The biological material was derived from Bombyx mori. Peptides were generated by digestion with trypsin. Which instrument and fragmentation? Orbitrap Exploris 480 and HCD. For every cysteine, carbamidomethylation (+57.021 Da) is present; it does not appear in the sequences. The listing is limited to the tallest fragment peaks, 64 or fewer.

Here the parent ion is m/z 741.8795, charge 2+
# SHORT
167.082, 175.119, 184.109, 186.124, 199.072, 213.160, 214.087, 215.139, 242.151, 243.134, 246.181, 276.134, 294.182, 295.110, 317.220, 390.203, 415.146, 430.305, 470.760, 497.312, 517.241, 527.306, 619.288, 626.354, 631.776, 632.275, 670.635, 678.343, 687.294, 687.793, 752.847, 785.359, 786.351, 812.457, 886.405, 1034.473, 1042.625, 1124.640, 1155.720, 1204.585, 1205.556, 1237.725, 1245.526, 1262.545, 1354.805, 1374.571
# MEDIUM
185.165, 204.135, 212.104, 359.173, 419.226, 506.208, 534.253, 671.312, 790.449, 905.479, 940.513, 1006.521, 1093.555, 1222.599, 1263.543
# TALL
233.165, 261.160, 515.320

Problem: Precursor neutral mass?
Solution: From (m/z − 1.00728) × 2 we get 1481.744 Da.

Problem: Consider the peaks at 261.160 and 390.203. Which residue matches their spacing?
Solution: The separation is 129.043, consistent with glutamate (E) at residue mass 129.043.

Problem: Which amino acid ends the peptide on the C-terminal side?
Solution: Lysine [K].

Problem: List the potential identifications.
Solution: FLESTDFQPTIGK
Certainty: 99%

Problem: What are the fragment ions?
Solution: y2 at 204.135; y3 at 317.220; y5 at 515.320; y7 at 790.449; y8 at 905.479; y9 at 1006.521; y10 at 1093.555; y11 at 1222.599; b2 at 261.160; b3 at 390.203; y2-H2O at 186.124; y5-H2O at 497.312; y6-NH3 at 626.354; y11-H2O at 1204.585; a2 at 233.165; internal TI at 215.139; internal LE at 243.134; internal FQ at 276.134
Probably mixed in: KAQLEELQIALVK (2+, m/z 741.95): y2 at 246.181; y4 at 430.305; b7 at 812.457; b8 at 940.513; b10 at 1124.640; b11 at 1237.725; y12 at 1354.805